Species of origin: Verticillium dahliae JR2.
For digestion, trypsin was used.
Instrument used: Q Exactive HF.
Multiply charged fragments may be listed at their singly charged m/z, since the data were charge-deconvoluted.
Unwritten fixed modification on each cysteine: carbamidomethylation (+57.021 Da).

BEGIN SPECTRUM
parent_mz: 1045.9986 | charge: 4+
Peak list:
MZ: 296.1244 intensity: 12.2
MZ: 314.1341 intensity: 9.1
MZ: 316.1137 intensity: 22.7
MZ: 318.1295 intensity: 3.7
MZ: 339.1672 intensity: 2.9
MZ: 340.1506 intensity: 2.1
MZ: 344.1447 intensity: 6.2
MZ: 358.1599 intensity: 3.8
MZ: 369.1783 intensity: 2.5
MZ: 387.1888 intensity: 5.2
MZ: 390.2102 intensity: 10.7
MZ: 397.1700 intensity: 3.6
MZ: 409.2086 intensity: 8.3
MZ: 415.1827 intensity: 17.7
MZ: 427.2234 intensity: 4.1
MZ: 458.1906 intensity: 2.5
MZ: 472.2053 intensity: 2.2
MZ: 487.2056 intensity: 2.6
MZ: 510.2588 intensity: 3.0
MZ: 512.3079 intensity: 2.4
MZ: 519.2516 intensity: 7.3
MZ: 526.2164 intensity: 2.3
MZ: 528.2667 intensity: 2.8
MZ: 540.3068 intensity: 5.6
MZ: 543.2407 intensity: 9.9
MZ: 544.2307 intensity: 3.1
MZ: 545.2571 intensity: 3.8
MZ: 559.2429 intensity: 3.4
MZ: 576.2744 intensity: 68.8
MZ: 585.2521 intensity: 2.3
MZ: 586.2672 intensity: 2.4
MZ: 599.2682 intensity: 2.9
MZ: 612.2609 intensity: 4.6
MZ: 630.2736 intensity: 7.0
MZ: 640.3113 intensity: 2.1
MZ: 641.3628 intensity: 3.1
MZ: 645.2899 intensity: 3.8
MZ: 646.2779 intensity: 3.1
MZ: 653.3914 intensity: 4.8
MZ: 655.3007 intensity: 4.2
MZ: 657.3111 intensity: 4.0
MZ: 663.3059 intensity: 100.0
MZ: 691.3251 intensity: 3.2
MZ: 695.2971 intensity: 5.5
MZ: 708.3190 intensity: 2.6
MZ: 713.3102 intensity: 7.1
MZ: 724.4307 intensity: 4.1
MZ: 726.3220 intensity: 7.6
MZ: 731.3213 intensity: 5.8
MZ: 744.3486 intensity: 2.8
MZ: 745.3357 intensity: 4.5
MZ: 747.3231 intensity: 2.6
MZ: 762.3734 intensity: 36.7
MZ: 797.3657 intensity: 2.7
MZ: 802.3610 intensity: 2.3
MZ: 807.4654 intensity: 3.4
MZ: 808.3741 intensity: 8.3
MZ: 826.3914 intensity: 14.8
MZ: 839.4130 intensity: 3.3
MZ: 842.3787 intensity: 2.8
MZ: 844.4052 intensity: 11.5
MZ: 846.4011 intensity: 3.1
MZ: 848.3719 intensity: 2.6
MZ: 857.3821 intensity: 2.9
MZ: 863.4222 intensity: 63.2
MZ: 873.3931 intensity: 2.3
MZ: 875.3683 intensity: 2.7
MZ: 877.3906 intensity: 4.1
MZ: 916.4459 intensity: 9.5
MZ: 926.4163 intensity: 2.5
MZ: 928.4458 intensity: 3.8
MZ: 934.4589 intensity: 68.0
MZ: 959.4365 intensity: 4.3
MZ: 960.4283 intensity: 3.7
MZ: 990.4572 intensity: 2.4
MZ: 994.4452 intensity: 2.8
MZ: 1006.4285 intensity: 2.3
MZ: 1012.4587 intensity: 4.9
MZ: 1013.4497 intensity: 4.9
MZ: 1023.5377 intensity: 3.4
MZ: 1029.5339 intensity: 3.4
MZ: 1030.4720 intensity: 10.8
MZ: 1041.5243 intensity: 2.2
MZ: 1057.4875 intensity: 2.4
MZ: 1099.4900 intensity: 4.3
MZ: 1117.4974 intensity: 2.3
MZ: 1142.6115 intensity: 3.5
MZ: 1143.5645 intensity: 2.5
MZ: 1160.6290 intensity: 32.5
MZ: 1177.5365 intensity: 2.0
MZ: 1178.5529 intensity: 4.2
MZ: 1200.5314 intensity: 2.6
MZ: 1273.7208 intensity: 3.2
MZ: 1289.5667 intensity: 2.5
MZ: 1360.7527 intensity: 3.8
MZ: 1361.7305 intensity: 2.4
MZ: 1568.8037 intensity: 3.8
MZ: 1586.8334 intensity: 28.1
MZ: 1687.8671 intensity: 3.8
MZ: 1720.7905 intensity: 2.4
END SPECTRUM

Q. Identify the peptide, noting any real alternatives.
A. ADEVQSTIDASTSTTNVEDLEASETPESILLATVSGEQSR [very high, 99%]

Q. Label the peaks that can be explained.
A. 390.2102 y(3) | 519.2516 y(4) | 576.2744 y(5) | 663.3059 y(6) | 762.3734 y(7) | 863.4222 y(8) | 934.4589 y(9) | 1160.6290 y(11) | 1273.7208 y(12) | 1360.7527 y(13) | 1586.8334 y(15) | 316.1137 b(3) | 415.1827 b(4) | 543.2407 b(5) | 630.2736 b(6) | 731.3213 b(7) | 844.4052 b(8) | 959.4365 b(9) | 1030.4720 b(10) | 1117.4974 b(11) | 1720.7905 b(17) | 559.2429 y(5)-17 | 645.2899 y(6)-18 | 646.2779 y(6)-17 | 846.4011 y(8)-17 | 916.4459 y(9)-18 | 1029.5339 y(10)-18 | 1142.6115 y(11)-18 | 397.1700 b(4)-18 | 526.2164 b(5)-17 | 612.2609 b(6)-18 | 713.3102 b(7)-18 | 826.3914 b(8)-18 | 1012.4587 b(10)-18 | 1013.4497 b(10)-17 | 1099.4900 b(11)-18 | 1200.5314 b(12)-18 | 387.1888 a(4) | 296.1244 int PES-18 | 314.1341 int PES | 318.1295 int SET | 340.1506 int EDL-18 | 344.1447 int DEV | 358.1599 int EDL | 458.1906 int NVED | 472.2053 int DEVQ | 487.2056 int EDLE | 540.3068 int PESIL | 653.3914 int PESILL

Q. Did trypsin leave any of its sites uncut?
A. No.

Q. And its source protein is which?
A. Eukaryotic translation initiation factor 3 subunit A (TIF32, A0A2J8DT56), residues 110 to 149.